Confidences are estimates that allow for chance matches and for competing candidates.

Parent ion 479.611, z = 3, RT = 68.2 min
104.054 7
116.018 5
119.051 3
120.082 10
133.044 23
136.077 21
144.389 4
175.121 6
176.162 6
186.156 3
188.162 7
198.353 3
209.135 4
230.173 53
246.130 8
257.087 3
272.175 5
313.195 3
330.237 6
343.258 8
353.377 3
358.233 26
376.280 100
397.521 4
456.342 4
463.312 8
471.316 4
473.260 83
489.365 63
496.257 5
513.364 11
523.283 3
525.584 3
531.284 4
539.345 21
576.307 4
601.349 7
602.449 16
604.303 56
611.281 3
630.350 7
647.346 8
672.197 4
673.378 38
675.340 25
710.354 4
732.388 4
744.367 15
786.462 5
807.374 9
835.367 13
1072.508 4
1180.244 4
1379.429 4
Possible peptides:
* [TMT6plex]-QDMAC[Carbamidomethyl]LLK[TMT6plex] [99%]
Mods: a TMT 6/10/11-plex tag on the N-terminus, carbamidomethylation on C5 and a TMT 6/10/11-plex tag on K8
Molecular formula: C56[13C]8H111N13[15N]2O17S2
Theoretical neutral mass: 1435.7933 Da
Explained intensity: 65%
Bond coverage: 7 of 7
Neutral mass: 1435.811 Da
Order not fixed by the main ion series: none
Fragment assignments:
  376.280 y1
  473.260 b2
  489.365 y2
  604.303 b3
  230.173 cleaved tag
  358.233 b1
  675.340 b4
  133.044 immonium C(cam)
  602.449 y3
  835.367 b5
  807.374 a5
  647.346 a4
  104.054 immonium M
  330.237 a1
  576.307 a3

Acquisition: Sample details: organism: Mus musculus; material: skin; treatment: vehicle (propylene glycol, ethanol, water); time: 1 week; fraction: 4. Digestion of the proteins employed trypsin. Setup: Q Exactive, HCD.